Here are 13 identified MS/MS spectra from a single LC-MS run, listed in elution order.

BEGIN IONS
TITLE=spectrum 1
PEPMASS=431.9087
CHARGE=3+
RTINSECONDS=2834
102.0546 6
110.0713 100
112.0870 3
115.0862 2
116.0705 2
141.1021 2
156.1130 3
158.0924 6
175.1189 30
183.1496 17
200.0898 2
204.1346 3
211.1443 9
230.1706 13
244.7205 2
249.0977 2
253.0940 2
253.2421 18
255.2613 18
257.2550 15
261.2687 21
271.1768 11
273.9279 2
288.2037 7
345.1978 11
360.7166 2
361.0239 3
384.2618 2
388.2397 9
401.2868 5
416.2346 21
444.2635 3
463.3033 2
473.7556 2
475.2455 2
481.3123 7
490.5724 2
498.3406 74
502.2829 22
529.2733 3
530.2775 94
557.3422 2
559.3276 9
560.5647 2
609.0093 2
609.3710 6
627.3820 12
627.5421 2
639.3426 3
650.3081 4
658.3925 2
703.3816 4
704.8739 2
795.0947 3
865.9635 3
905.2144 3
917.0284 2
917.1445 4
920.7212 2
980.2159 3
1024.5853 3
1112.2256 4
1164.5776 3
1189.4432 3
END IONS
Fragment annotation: y1+ +R at 175.1189; y2+ +L at 288.2037; y3+ +I at 401.2868; y4+ +P at 498.3406; y5+ +E at 627.3820; b1+ +[TMT6plex]-D at 345.1978; b2+ +A at 416.2346; b3+ +N at 530.2775; y1-NH3+ at 158.0924; y2-NH3+ at 271.1768; y3-NH3+ at 384.2618; y4-NH3+ at 481.3123; y5-H2O+ at 609.3710; b4-NH3+ at 650.3081; a2+ at 388.2397; a3+ at 502.2829; internal-PI-CO at 183.1496; internal-PI at 211.1443; imm. E at 102.0546; imm. H at 110.0713; imm. R-NH3 at 112.0870; cleaved tag at 230.1706
ID: [TMT6plex]-DANHEPILR 99%
PTMs: a TMT 6/10/11-plex tag on the N-terminus | Share of listed intensity explained: 73% | Measured neutral mass: 1292.704 Da | Order not shown by the fragments: none

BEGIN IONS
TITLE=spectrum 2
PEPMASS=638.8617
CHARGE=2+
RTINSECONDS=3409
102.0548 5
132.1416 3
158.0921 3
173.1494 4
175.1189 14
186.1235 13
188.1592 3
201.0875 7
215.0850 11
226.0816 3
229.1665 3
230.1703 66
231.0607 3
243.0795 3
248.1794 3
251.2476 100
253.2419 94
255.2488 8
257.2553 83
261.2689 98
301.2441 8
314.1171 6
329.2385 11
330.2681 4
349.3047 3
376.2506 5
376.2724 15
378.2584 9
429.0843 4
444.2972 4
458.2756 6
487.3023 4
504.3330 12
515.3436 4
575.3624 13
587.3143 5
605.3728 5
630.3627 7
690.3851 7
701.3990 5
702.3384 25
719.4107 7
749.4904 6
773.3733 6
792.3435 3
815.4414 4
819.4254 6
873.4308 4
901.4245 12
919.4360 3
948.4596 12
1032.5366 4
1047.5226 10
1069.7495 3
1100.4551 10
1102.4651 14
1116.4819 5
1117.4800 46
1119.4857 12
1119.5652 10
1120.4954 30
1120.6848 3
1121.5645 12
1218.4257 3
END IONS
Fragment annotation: y1+ +K[TMT6plex] at 376.2724; y2+ +Q at 504.3330; y3+ +A at 575.3624; y4+ +D at 690.3851; y5+ +E at 819.4254; y6+ +E at 948.4596; b1+ +[TMT6plex]-V at 329.2385; b2+ +E at 458.2756; b3+ +E at 587.3143; b4+ +D at 702.3384; b5+ +A at 773.3733; b6+ +Q at 901.4245; y2-NH3+ at 487.3023; a1+ at 301.2441; imm. E at 102.0548
ID: [TMT6plex]-VEEDAQK[TMT6plex] 90%
PTMs: a TMT 6/10/11-plex tag on the N-terminus and a TMT 6/10/11-plex tag on K7 | Share of listed intensity explained: 16% | Measured neutral mass: 1275.709 Da | Order not shown by the fragments: none

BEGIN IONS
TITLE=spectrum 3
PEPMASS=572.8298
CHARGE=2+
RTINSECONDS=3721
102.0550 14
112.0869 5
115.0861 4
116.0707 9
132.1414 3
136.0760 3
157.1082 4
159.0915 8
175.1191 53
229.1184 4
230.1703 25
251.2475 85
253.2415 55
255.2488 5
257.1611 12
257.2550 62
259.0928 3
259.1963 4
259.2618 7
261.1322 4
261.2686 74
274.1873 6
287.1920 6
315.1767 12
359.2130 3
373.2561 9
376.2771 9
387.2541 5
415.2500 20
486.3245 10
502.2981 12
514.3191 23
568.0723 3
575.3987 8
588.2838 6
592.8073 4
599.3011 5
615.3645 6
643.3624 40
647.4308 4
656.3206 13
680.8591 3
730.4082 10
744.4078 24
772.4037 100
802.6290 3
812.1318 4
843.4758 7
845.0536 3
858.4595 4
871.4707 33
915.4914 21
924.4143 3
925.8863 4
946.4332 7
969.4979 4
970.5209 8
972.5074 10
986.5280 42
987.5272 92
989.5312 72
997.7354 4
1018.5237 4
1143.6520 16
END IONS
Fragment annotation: y1+ +R at 175.1191; y2+ +V at 274.1873; y3+ +V at 373.2561; y4+ +E at 502.2981; y6+ +VE at 730.4082; y7+ +Q at 858.4595; b1+ +[TMT6plex]-G at 287.1920; b2+ +Q at 415.2500; b3+ +V at 514.3191; b4+ +E at 643.3624; b5+ +E at 772.4037; b6+ +V at 871.4707; y1-H2O+ at 157.1082; y2-NH3+ at 257.1611; a1+ at 259.1963; a2+ at 387.2541; a3+ at 486.3245; a4+ at 615.3645; a5+ at 744.4078; a6+ at 843.4758; imm. E at 102.0550; imm. R-NH3 at 112.0869; cleaved tag at 230.1703
ID: [TMT6plex]-GQVEEVVR 99%
PTMs: a TMT 6/10/11-plex tag on the N-terminus | Share of listed intensity explained: 39% | Measured neutral mass: 1143.645 Da | Order not shown by the fragments: none

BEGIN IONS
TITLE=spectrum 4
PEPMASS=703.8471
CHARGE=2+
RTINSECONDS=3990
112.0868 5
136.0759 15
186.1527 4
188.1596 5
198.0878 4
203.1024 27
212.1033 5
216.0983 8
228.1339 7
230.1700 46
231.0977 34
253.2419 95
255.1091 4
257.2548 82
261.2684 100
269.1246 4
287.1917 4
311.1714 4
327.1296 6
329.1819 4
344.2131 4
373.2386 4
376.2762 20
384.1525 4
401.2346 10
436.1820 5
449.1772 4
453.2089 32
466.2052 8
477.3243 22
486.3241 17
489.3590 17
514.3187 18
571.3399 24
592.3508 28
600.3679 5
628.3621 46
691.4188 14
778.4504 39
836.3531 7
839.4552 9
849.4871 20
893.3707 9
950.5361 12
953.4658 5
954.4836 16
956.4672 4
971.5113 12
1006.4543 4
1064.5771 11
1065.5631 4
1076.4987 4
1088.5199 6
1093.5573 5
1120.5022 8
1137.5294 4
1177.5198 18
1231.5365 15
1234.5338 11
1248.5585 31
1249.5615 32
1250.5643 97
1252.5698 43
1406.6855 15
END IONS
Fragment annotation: y3+ +RYD at 453.2089; y7+ at 836.3531; y8+ +G at 893.3707; y9+ +L at 1006.4543; y11+ +GG at 1120.5022; b1+ +[TMT6plex]-G at 287.1917; b2+ +G at 344.2131; b3+ +G at 401.2346; b4+ +L at 514.3187; b5+ +G at 571.3399; b6+ +G at 628.3621; b8+ +PN at 839.4552; b9+ +D at 954.4836; y3-NH3+ at 436.1820; b10-NH3+ at 1093.5573; a3+ at 373.2386; a4+ at 486.3241; a6+ at 600.3679; prec+ at 1406.6855; imm. R-NH3 at 112.0868; imm. Y at 136.0759; cleaved tag at 230.1700
ID: [TMT6plex]-GGGLGGPNDRYD 99%
PTMs: a TMT 6/10/11-plex tag on the N-terminus | Share of listed intensity explained: 26% | Measured neutral mass: 1405.680 Da | Order not shown by the fragments: P7-N8, R10-D12

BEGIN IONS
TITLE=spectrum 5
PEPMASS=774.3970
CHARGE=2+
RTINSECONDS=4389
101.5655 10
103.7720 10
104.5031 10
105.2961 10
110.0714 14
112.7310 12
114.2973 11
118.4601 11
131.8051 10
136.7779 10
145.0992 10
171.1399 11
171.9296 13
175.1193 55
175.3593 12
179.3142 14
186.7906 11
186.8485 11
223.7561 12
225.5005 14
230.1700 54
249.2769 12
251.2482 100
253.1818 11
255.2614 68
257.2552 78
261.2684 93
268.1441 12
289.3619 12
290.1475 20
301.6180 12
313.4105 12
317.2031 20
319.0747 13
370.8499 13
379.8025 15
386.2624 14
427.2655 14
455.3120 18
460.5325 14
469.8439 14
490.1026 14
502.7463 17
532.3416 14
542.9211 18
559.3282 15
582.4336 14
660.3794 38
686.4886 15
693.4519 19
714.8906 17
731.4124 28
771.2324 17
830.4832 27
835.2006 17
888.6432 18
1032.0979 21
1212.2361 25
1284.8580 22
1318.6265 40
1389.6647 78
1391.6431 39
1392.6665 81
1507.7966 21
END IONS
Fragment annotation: y1+ +R at 175.1193; y2+ +D at 290.1475; b1+ +[TMT6plex]-S at 317.2031; b3+ +IE at 559.3282; b4+ +T at 660.3794; b5+ +A at 731.4124; b6+ +V at 830.4832; cleaved tag at 230.1700
ID: [TMT6plex]-SIETAVGQNEDR 90%
PTMs: a TMT 6/10/11-plex tag on the N-terminus | Share of listed intensity explained: 17% | Measured neutral mass: 1546.779 Da | Order not shown by the fragments: I2-E3, G7-E10

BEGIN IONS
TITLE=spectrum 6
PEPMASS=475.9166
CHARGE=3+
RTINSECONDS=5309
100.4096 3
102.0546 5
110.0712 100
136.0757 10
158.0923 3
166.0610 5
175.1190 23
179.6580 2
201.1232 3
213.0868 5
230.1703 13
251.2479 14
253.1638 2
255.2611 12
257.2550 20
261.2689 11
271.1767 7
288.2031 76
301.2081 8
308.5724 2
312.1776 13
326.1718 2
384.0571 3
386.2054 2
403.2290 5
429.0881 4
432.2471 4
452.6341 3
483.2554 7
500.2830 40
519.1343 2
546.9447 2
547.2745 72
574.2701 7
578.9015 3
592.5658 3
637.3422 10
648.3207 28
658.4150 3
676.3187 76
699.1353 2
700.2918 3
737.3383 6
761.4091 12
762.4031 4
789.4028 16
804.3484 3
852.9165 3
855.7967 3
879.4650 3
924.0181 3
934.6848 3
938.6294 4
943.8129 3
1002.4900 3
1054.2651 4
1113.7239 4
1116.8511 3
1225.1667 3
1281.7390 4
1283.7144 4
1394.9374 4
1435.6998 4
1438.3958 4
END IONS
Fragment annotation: y1+ +R at 175.1190; y2+ +L at 288.2031; y3+ +D at 403.2290; y4+ +P at 500.2830; y5+ +H at 637.3422; y7+ +EI at 879.4650; b1+ +[TMT6plex]-A at 301.2081; b2+ +M at 432.2471; b3+ +D at 547.2745; b4+ +E at 676.3187; b5+ +I at 789.4028; y1-NH3+ at 158.0923; y2-NH3+ at 271.1767; y3-NH3+ at 386.2054; y4-NH3+ at 483.2554; a4+ at 648.3207; a5+ at 761.4091; internal-PD at 213.0868; internal-PDL at 326.1718; imm. E at 102.0546; imm. H at 110.0712; cleaved tag at 230.1703
ID: [TMT6plex]-AMDEIHPDLR 99%
PTMs: a TMT 6/10/11-plex tag on the N-terminus | Share of listed intensity explained: 72% | Measured neutral mass: 1424.728 Da | Order not shown by the fragments: none

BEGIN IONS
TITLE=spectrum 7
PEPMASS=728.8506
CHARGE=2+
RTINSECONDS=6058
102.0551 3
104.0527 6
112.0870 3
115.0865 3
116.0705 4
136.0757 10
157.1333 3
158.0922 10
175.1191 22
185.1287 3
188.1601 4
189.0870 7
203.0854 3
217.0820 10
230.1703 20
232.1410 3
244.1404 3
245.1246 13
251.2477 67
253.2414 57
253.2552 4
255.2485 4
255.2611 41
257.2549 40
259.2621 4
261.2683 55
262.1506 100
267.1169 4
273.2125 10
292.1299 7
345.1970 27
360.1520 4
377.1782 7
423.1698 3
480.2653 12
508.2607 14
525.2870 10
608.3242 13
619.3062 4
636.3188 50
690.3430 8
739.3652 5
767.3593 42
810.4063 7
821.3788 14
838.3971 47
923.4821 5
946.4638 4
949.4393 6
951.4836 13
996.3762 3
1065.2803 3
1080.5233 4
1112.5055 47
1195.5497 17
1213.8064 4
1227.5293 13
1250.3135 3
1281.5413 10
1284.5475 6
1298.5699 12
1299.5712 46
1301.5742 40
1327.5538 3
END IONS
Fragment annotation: y1+ +R at 175.1191; y2+ +S at 262.1506; y3+ +D at 377.1782; y5+ +LE at 619.3062; y6+ +A at 690.3430; y7+ +M at 821.3788; y8+ +Q at 949.4393; y9+ +Y at 1112.5055; b1+ +[TMT6plex]-D at 345.1970; b2+ +Y at 508.2607; b3+ +Q at 636.3188; b4+ +M at 767.3593; b5+ +A at 838.3971; b6+ +L at 951.4836; b7+ +E at 1080.5233; b8+ +D at 1195.5497; y1-NH3+ at 158.0922; y2-H2O+ at 244.1404; y2-NH3+ at 245.1246; y3-NH3+ at 360.1520; a2+ at 480.2653; a3+ at 608.3242; a4+ at 739.3652; a5+ at 810.4063; a6+ at 923.4821; internal-AL-CO at 157.1333; internal-AL at 185.1287; internal-MA at 203.0854; internal-YQ at 292.1299; internal-YQM at 423.1698; imm. E at 102.0551; imm. M at 104.0527; imm. R-NH3 at 112.0870; imm. Y at 136.0757; cleaved tag at 230.1703
ID: [TMT6plex]-DYQMALEDSR 99%
PTMs: a TMT 6/10/11-plex tag on the N-terminus | Share of listed intensity explained: 54% | Measured neutral mass: 1455.687 Da | Order not shown by the fragments: none

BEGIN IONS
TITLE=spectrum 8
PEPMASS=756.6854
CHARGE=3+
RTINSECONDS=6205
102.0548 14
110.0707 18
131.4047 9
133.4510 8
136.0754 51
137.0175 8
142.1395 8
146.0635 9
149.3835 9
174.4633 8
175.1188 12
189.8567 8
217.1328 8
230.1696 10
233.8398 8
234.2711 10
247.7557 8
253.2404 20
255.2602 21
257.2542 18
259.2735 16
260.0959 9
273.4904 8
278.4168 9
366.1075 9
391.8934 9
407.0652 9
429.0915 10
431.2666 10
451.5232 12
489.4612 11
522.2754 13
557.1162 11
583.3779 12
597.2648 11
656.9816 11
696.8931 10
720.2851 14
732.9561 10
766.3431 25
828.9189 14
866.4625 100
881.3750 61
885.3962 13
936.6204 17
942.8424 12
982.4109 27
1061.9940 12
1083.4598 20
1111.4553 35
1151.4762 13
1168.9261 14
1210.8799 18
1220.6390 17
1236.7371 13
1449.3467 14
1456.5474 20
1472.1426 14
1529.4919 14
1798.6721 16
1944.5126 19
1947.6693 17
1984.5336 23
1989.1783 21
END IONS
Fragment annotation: y1+ +R at 175.1188; y7+ at 866.4625; b2+ +[TMT6plex]-EY at 522.2754; b4+ +ED at 766.3431; b5+ +D at 881.3750; b6+ +T at 982.4109; b7+ +E at 1111.4553; a7+ at 1083.4598; imm. E at 102.0548; imm. H at 110.0707; imm. Y at 136.0754; cleaved tag at 230.1696
ID: [TMT6plex]-EYEDDTEYQPFVHNPR 90%
PTMs: a TMT 6/10/11-plex tag on the N-terminus | Share of listed intensity explained: 37% | Measured neutral mass: 2267.034 Da | Order not shown by the fragments: E1-Y2, E3-D4, Y8-Q9, P10-P15

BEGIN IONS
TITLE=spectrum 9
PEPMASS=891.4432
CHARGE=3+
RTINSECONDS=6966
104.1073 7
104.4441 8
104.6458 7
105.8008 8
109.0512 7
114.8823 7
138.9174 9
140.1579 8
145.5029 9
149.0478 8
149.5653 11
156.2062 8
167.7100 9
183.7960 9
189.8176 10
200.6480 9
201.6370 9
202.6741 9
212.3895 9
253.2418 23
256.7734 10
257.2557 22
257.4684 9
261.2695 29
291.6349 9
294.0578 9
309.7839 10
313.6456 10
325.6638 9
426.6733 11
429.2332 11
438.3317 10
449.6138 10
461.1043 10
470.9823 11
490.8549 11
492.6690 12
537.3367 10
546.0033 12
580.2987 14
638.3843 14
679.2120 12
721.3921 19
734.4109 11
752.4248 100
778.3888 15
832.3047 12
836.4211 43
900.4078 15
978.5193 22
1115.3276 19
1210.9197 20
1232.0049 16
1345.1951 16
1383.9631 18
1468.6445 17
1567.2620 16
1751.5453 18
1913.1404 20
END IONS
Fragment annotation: y4+ at 721.3921; y5+ +D at 836.4211; y10+ at 1468.6445; b3+ +[TMT6plex]-HAV at 537.3367; b4+ +T at 638.3843; b5+ +N at 752.4248; b7+ +PE at 978.5193; b5-H2O+ at 734.4109
ID: [TMT6plex]-HAVTNPEILDEC[Carbamidomethyl]DIDDETK[TMT6plex] 90%
PTMs: a TMT 6/10/11-plex tag on the N-terminus, carbamidomethylation on C12 and a TMT 6/10/11-plex tag on K19 | Share of listed intensity explained: 28% | Measured neutral mass: 2671.308 Da | Order not shown by the fragments: H1-V3, P6-E7, D10-I14, D16-K19

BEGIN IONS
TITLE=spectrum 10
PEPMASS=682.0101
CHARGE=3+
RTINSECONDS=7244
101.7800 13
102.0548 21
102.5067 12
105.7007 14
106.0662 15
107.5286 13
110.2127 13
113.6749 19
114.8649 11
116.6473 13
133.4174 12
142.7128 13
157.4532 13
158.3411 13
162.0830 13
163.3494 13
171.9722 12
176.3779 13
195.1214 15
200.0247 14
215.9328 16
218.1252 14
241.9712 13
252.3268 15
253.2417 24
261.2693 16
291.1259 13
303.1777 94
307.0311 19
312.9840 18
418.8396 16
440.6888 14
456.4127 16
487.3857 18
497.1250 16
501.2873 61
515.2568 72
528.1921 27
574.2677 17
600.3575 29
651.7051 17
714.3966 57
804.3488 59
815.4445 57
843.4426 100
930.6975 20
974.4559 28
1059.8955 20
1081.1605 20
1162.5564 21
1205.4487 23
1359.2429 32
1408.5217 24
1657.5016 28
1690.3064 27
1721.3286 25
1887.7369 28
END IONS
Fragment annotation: y2+ +QR at 303.1777; y4+ +PD at 515.2568; y7+ +SSD at 804.3488; y9+ +GI at 974.4559; b3+ +[TMT6plex]-GVD at 501.2873; b4+ +V at 600.3575; b5+ +N at 714.3966; b6+ +E at 843.4426; a6+ at 815.4445; imm. E at 102.0548
ID: [TMT6plex]-GVDVNELNGISSDPDQR 99%
PTMs: a TMT 6/10/11-plex tag on the N-terminus | Share of listed intensity explained: 42% | Measured neutral mass: 2043.008 Da | Order not shown by the fragments: G1-D3, L7-N8, G9-I10, S11-D13, P14-D15, Q16-R17

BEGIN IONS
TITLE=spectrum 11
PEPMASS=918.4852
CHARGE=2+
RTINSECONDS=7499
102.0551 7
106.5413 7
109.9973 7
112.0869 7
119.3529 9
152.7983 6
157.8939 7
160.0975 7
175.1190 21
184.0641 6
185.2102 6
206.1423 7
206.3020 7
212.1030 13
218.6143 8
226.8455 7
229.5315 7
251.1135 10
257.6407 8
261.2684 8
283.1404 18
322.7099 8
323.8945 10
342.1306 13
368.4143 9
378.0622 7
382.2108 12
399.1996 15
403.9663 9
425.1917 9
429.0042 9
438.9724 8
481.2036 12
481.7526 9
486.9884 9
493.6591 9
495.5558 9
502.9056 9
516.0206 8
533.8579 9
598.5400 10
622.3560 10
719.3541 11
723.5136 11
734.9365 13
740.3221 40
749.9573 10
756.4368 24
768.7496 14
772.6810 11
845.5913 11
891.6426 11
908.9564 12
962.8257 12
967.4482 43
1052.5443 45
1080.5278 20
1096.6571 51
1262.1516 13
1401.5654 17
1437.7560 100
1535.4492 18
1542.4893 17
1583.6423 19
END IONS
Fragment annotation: y1+ +R at 175.1190; y7+ at 756.4368; y10+ +LNL at 1096.6571; b3+ +[Acetyl]-AER at 399.1996; b6+ +PED at 740.3221; b8+ +LN at 967.4482; b9+ +L at 1080.5278; a9+ at 1052.5443; internal-PNA at 283.1404; internal-PED at 342.1306; internal-PNAV at 382.2108; imm. E at 102.0551; imm. R-NH3 at 112.0869
ID: [Acetyl]-AERPEDLNLPNAVVTR 90%
PTMs: acetylation on the N-terminus | Share of listed intensity explained: 35% | Measured neutral mass: 1834.956 Da | Order not shown by the fragments: A1-R3, P4-D6, L7-N8, P10-T15

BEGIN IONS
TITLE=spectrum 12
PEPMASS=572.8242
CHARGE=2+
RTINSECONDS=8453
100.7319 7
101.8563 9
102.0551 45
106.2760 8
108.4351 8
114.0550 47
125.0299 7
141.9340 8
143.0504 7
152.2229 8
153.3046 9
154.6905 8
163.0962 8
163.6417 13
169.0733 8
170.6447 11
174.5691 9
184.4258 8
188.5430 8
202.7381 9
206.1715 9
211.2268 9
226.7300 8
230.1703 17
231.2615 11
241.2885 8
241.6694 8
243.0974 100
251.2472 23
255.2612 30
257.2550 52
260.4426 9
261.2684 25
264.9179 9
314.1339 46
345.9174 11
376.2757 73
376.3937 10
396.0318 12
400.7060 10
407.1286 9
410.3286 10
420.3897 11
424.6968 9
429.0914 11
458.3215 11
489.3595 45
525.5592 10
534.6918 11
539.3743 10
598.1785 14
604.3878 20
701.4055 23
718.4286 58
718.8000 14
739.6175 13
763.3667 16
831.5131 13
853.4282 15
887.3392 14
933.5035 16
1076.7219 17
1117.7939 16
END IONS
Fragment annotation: y1+ +K[TMT6plex] at 376.2757; y2+ +L at 489.3595; y3+ +D at 604.3878; y4+ +N at 718.4286; y5+ +L at 831.5131; b1+ +[Acetyl]-A at 114.0550; b2+ +E at 243.0974; b3+ +A at 314.1339; y4-NH3+ at 701.4055; imm. E at 102.0551; cleaved tag at 230.1703
ID: [Acetyl]-AEALNDLK[TMT6plex] 99%
PTMs: acetylation on the N-terminus and a TMT 6/10/11-plex tag on K8 | Share of listed intensity explained: 44% | Measured neutral mass: 1143.634 Da | Order not shown by the fragments: none

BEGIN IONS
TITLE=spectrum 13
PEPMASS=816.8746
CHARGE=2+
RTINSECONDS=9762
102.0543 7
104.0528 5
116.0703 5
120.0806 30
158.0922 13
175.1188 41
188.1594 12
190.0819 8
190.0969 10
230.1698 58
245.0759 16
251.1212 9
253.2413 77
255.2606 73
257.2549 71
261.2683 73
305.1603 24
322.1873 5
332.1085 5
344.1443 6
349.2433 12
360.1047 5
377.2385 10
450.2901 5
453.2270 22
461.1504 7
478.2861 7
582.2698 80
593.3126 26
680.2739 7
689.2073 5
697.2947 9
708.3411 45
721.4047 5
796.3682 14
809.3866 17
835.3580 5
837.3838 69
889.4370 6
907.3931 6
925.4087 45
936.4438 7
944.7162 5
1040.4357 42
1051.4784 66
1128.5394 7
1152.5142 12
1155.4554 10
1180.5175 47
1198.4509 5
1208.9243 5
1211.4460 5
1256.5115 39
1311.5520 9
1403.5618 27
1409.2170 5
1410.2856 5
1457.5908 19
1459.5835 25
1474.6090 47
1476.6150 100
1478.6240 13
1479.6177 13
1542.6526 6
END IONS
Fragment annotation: y1+ +R at 175.1188; y2+ +F at 322.1873; y3+ +M at 453.2270; y4+ +E at 582.2698; y5+ +D at 697.2947; y6+ +V at 796.3682; y7+ +E at 925.4087; y8+ +D at 1040.4357; y9+ +D at 1155.4554; y10+ +T at 1256.5115; b1+ +[TMT6plex]-F at 377.2385; b2+ +T at 478.2861; b3+ +D at 593.3126; b4+ +D at 708.3411; b5+ +E at 837.3838; b6+ +V at 936.4438; b7+ +D at 1051.4784; b8+ +E at 1180.5175; b9+ +M at 1311.5520; y1-NH3+ at 158.0922; y2-NH3+ at 305.1603; y5-NH3+ at 680.2739; y7-H2O+ at 907.3931; a1+ at 349.2433; a2+ at 450.2901; a5+ at 809.3866; internal-DE at 245.0759; internal-TDD at 332.1085; internal-DEV at 344.1443; internal-DDE at 360.1047; internal-TDDE at 461.1504; imm. E at 102.0543; imm. M at 104.0528; imm. F at 120.0806; cleaved tag at 230.1698
ID: [TMT6plex]-FTDDEVDEMFR 99%
PTMs: a TMT 6/10/11-plex tag on the N-terminus | Share of listed intensity explained: 55% | Measured neutral mass: 1631.735 Da | Order not shown by the fragments: none

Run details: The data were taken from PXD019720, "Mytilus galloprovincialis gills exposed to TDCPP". Source species: Mytilus galloprovincialis. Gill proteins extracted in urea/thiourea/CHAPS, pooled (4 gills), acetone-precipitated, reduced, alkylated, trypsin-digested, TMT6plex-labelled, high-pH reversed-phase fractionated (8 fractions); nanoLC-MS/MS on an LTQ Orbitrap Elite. Experimental condition: run type: fraction series; material: gills; mixed conditions: control, solvent control (acetone) and TDCPP 10 µg/L at 7 and 28 days; extract: high pH reversed-phase peptide fraction; fraction: fraction 1. For digestion, trypsin was used. Mass spectrometer used: LTQ Orbitrap Elite.